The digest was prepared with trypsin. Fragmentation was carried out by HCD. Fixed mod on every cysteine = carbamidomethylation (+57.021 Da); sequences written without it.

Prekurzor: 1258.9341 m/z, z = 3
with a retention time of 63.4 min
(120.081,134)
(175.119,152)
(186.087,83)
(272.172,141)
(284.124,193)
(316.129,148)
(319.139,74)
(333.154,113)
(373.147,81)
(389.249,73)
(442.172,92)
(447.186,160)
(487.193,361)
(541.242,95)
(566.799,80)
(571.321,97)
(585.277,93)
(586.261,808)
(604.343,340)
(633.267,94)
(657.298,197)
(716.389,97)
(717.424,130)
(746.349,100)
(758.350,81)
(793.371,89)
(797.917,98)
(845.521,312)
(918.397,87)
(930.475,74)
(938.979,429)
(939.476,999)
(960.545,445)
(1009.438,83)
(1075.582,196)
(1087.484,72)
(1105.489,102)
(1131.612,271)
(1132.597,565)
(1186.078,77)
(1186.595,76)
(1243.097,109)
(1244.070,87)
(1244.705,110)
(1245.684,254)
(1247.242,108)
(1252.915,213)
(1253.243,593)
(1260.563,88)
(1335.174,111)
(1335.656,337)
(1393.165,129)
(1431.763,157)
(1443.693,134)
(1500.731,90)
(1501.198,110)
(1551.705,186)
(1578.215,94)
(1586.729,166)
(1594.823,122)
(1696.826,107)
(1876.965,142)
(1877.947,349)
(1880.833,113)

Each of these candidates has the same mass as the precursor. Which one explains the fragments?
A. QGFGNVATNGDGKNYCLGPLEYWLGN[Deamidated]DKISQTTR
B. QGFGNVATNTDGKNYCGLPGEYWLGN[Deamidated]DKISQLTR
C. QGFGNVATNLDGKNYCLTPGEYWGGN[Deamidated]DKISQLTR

Answer: B

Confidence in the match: 99%
Fragment matches: 939.476 is y16²⁺, 586.261 is b6-NH3, 1253.243 is prec-NH3³⁺, 1132.597 is y10, 960.545 is y8, 487.193 is b5-NH3, 1877.947 is y16, 604.343 is y5, 1335.656 is y23²⁺, 845.521 is y7, 1245.684 is y11, 1252.915 is prec-H2O³⁺, 657.298 is b7-NH3, 1075.582 is y9, 284.124 is int PGE, 447.186 is int PGEY, 1431.763 is y12, 175.119 is y1, 316.129 is b3-NH3, 1443.693 is y25²⁺, 120.081 is imm. F, 717.424 is y6, 1393.165 is y24²⁺, 1594.823 is y13, 333.154 is b3, 1880.833 is b18-NH3, 1243.097 is y21²⁺, 1105.489 is b11, 746.349 is int PGEYWL, 797.917 is y13²⁺, 716.389 is y12²⁺, 633.267 is int PGEYW, 585.277 is b6-H2O, 1500.731 is y26²⁺, 186.087 is b2, 373.147 is b4-NH3, 758.350 is b8-NH3, 566.799 is y10²⁺, 1186.078 is y20²⁺, 930.475 is y16-H2O²⁺, 319.139 is int FGN, 389.249 is y3, 1087.484 is b11-H2O